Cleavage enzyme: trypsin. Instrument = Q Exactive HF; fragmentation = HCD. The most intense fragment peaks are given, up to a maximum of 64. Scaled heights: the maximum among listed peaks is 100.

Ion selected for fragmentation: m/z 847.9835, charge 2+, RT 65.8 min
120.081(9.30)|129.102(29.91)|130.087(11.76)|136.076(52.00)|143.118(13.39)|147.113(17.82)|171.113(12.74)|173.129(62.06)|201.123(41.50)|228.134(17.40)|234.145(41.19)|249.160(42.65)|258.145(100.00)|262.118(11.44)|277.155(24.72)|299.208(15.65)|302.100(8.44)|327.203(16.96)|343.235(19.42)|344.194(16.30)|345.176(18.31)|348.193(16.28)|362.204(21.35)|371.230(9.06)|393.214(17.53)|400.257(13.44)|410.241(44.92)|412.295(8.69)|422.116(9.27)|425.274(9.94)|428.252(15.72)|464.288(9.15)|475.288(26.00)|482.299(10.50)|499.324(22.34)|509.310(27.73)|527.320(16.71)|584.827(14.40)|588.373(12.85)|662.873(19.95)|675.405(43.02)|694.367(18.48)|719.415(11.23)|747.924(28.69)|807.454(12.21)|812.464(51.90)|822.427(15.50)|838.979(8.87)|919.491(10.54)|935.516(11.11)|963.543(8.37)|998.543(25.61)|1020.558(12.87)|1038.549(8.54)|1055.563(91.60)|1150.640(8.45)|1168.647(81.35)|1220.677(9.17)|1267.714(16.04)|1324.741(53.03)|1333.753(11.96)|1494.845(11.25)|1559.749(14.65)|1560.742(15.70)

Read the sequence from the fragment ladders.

The precursor appears at m/z 847.9835 with charge 2+; its neutral mass is 1693.952 Da.

y series read C-terminus first; origin at water plus a proton (19.018):
y1 147.113: +128.095 = K
y2 234.145: +87.032 = S
y3 362.204: +128.059 = Q
y4 475.288: +113.084 = L/I
y5 588.373: +113.085 = L/I
y6 675.405: +87.032 = S
y7 812.464: +137.059 = H
y8 998.543: +186.079 = W
y9 1055.563: +57.020 = G
y10 1168.647: +113.084 = L/I
y11 1267.714: +99.067 = V
y12 1324.741: +57.027 = G
y14 1494.845: +170.104 = a gap (could be A + V, or G + L/I, in either order)
From the last y ion up to MH+: 200.11 = a gap (could be L/I + S, or T + V, in either order)

b series from the N-terminal end, starting value H+ (1.007):
b2 201.123: +200.116 = a gap (could be L/I + S, or T + V, in either order)
b3 258.145: +57.022 = G
b4 371.230: +113.085 = L/I
b5 428.252: +57.022 = G
b6 527.320: +99.068 = V
b ion 1020.558: +493.238 = an unread stretch
b ion 1220.677: +200.119 = a gap (could be L/I + S, or T + V, in either order)
b ion 1333.753: +113.076 = L/I
MH+ - H2O - last b ion: 343.20 = an unread stretch

Combined: (200.116 Da)GLGVLGWHSLLQSK. These steps give only the mass of each gap. L is written for L/I.

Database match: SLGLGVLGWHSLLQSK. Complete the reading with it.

The gap of 200.116 is SL, calculated 200.116.
Its calculated mass is 1693.952 Da, and the precursor gives 1693.952.

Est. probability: 99%
Fragment matches: 129.102 is y1-H2O; 130.087 is y1-NH3; 143.118 is int LG-CO; 147.113 is y1; 171.113 is int LG; 173.129 is a2; 201.123 is b2; 228.134 is int GLG; 234.145 is y2; 258.145 is b3; 327.203 is int GLGV; 343.235 is a4; 344.194 is y3-H2O; 345.176 is y3-NH3; 362.204 is y3; 371.230 is b4; 400.257 is a5; 410.241 is b5-H2O; 428.252 is b5; 475.288 is y4; 499.324 is a6; 509.310 is b6-H2O; 527.320 is b6; 584.827 is y10++; 588.373 is y5; 662.873 is y12++; 675.405 is y6; 719.415 is y13++; 747.924 is y14++; 812.464 is y7; 838.979 is prec-H2O++; 998.543 is y8; 1020.558 is b10; 1055.563 is y9; 1150.640 is y10-H2O; 1168.647 is y10; 1220.677 is b12; 1267.714 is y11; 1324.741 is y12; 1333.753 is b13; 1494.845 is y14